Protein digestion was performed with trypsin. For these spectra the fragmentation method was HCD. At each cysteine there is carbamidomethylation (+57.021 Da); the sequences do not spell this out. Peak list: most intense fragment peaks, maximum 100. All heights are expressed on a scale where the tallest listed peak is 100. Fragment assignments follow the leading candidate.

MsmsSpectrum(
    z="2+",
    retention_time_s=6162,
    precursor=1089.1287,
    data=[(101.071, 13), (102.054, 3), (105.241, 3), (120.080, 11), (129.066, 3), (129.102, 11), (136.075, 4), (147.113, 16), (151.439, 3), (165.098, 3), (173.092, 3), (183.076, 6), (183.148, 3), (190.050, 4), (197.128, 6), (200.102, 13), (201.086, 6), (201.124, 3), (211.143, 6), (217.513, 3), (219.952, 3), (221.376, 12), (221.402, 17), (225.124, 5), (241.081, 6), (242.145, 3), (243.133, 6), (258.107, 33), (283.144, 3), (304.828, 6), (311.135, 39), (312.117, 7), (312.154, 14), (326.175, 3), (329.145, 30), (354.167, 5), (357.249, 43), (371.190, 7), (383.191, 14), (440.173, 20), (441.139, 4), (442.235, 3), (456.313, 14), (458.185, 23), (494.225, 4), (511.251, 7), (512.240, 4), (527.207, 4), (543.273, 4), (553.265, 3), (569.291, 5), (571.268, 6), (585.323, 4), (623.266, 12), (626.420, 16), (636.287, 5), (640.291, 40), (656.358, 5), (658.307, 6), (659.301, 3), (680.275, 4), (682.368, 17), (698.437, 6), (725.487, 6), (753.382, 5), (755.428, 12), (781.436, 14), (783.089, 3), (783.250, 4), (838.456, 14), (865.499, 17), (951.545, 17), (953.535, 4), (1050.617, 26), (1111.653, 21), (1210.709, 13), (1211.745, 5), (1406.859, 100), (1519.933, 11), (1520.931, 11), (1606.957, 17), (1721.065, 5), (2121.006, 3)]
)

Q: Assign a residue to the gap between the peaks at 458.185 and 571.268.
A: The match is leucine or isoleucine (L/I): gap 113.083, residue mass 113.084.

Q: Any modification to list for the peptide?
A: Yes. Mods: deamidation on Q13.

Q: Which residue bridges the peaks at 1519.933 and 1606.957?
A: A gap of 87.024 fits serine (S), residue mass 87.032.

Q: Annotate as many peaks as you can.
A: 147.113 y1 +K; 357.249 y3 +PL; 456.313 y4 +V; 626.420 y6 +GL; 725.487 y7 +V; 1111.653 y11; 1210.709 y12 +V; 1406.859 y14 +PV; 1519.933 y15 +L; 1606.957 y16 +S; 201.086 b2 +EA; 329.145 b3 +Q; 458.185 b4 +E; 571.268 b5 +L; 658.307 b6 +S; 129.102 y1-H2O; 183.076 b2-H2O; 311.135 b3-H2O; 312.117 b3-NH3; 440.173 b4-H2O; 553.265 b5-H2O; 640.291 b6-H2O; 753.382 b7-H2O; 102.054 a1; 173.092 a2; 543.273 a5; 183.148 internal LP-CO; 197.128 internal PV; 200.102 internal AQ; 201.124 internal LS; 211.143 internal LP; 243.133 internal EL; 258.107 internal QE; 371.190 internal QEL; 569.291 internal PVVGSQ[Deamidated]; 101.071 immonium Q; 1520.931 y15 13C

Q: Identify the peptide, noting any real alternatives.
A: EAQELSLPVVGSQ[Deamidated]LVGLVPLK
Confidence: near certain